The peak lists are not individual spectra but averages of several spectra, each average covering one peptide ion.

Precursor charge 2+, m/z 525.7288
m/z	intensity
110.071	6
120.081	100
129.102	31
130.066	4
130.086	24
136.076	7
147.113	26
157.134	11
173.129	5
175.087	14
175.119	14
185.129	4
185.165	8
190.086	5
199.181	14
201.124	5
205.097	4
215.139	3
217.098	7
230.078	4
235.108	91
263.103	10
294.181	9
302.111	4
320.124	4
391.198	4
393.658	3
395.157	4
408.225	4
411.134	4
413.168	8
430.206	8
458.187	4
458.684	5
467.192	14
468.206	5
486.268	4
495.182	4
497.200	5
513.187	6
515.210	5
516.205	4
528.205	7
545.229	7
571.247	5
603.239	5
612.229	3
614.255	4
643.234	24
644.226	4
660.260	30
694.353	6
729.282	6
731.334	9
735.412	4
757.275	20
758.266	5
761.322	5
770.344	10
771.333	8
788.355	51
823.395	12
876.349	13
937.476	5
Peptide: DFGSVDNFK, carrying a sodium ion in place of a proton (+21.982 Da) at an undetermined site
Confidence: 0.99
Protein match: Superoxide dismutase [Mn] (sodA, P00448)
Labelled peaks: immonium F (120.081), y(1)-H2O (129.102), y(1)-NH3 (130.086), y(1) (147.113), FG internal (205.097), a(2) (235.108), b(2) (263.103), y(2) (294.181), b(3)-H2O (302.111), b(3) (320.124), y(3)-NH3 (391.198), y(3) (408.225), y(4)-NH3 (528.205), y(4) (545.229), b(6) (643.234), a(7) (729.282), y(6) (731.334), b(7) (757.275), b(7) 13C (758.266), y(7)-H2O (770.344), y(7)-NH3 (771.333), y(7) (788.355)

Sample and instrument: Taxon: Escherichia coli. MS2 fragmentation method: HCD.